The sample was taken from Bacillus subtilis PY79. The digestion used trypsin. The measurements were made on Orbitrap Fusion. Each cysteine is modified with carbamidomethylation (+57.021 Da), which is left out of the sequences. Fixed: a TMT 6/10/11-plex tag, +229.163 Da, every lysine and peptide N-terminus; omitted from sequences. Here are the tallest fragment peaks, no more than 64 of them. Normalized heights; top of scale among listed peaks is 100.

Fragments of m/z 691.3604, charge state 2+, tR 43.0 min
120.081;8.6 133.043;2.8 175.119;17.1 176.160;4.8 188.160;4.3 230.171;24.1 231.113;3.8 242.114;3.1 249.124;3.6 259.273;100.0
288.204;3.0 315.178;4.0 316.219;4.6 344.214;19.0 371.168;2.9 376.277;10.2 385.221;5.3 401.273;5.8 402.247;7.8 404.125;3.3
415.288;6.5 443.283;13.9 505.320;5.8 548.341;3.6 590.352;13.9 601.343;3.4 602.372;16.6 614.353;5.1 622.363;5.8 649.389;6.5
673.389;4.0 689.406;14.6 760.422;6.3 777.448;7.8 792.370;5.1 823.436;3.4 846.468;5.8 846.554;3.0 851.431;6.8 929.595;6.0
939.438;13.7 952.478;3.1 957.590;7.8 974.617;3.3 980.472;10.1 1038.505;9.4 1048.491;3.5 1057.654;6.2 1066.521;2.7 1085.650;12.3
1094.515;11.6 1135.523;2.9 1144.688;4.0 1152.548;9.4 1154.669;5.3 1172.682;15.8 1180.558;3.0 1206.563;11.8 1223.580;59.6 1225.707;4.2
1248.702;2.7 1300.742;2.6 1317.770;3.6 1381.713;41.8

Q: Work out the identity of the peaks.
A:
- 120.081: immonium F
- 133.043: immonium C(cam)
- 175.119: y1
- 230.171: tag ion
- 288.204: y2
- 316.219: a1
- 344.214: b1
- 385.221: y3-NH3
- 402.247: y3
- 404.125: int. CEN
- 415.288: a2
- 443.283: b2
- 590.352: b3
- 673.389: b4-H2O
- 792.370: y6
- 823.436: a5
- 851.431: b5
- 939.438: y7
- 952.478: a6
- 980.472: b6
- 1038.505: y8
- 1066.521: a7
- 1094.515: b7
- 1381.713: prec

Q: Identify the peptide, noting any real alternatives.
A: NVFTCENIR 99%

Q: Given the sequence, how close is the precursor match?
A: Error +2.9 ppm vs. calculated m/z 691.3584.

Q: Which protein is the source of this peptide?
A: Isochorismatase (dhbB, P45743), residues 228 to 236.

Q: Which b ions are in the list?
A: b1, b2, b3, b5, b6 and b7.

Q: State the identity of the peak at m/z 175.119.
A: The ion observed at m/z 175.119 is y1. It represents the last residue (R), charge 1+.